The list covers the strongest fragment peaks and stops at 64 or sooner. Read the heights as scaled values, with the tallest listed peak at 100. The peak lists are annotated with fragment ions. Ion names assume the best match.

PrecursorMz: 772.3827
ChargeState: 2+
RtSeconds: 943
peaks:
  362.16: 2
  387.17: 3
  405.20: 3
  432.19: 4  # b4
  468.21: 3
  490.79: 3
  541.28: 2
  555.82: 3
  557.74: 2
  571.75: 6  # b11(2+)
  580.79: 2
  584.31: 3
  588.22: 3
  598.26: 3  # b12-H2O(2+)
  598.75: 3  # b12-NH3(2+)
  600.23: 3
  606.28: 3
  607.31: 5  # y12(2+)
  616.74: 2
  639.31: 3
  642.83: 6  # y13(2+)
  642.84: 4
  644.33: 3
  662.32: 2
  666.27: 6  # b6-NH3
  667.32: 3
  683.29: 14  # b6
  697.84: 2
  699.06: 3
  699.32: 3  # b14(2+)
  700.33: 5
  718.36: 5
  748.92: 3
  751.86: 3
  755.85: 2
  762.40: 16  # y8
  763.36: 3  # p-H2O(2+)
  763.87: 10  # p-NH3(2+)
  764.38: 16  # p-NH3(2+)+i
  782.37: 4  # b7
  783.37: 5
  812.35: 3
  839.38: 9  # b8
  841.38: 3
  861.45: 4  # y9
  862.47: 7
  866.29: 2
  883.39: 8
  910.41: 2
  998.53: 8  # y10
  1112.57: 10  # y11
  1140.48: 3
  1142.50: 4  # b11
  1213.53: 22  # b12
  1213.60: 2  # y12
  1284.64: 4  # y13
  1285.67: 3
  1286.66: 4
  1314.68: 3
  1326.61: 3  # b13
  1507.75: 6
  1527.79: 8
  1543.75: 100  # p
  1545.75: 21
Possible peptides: {"C(+57.02)VATNHVGSSEALAK": 0.99}
PTMs: carbamidomethylation on C1 | Molecular formula: C63H106N20O23S | Precursor mass error: +3.1 ppm | Matched intensity: 63% | Bond coverage: 11 of 14 | Residues whose order the peaks leave open: C1-V2, S9-E11

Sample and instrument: The peptides come from proteins digested with trypsin. Data were collected on timsTOF Pro.